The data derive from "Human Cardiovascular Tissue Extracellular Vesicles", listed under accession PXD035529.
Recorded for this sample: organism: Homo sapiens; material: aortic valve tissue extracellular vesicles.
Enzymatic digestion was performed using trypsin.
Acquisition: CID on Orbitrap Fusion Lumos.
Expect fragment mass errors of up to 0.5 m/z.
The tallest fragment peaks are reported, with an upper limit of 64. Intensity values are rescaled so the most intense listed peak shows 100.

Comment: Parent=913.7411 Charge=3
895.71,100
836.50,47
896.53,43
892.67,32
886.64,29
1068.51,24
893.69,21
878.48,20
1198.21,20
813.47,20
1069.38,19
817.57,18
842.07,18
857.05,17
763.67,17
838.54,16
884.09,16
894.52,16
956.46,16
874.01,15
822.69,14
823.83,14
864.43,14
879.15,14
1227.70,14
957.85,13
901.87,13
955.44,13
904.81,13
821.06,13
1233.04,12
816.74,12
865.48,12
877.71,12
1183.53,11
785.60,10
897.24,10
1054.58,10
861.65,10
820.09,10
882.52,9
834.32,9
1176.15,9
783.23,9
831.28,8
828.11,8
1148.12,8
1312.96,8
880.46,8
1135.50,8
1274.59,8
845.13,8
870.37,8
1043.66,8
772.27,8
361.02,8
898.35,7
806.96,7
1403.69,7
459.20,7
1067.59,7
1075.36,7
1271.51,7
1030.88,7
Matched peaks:
| m/z | ion |
|---|---|
| 763.67 | y7 |
| 878.48 | y8 +D |
| 1227.70 | y10 +YW |
| 836.50 | y15^2 |
| 892.67 | y16^2 +L |
| 1030.88 | y18^2 +YL |
| 955.44 | b8 |
| 1068.51 | b9 +L |
| 1183.53 | b10 +D |
| 838.54 | b15^2 |
| 1176.15 | b21^2 |
| 1069.38 | b9 M+1 |
Candidate peptides:
1. LSSDEM[+15.9949]YLLDSGGQYWDGTTDITR, high, 90%
PTMs: oxidation on M6; Chemical formula: C117H175N29O45S; Precursor error: -0.1 ppm; Explained intensity: 24%; Bonds covered: 9 of 23; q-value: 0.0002; Measured neutral mass: 2738.201 Da; Order not shown by the fragments: L1-M6, Y7-L8, S11-Q14, G18-D21, I22-R24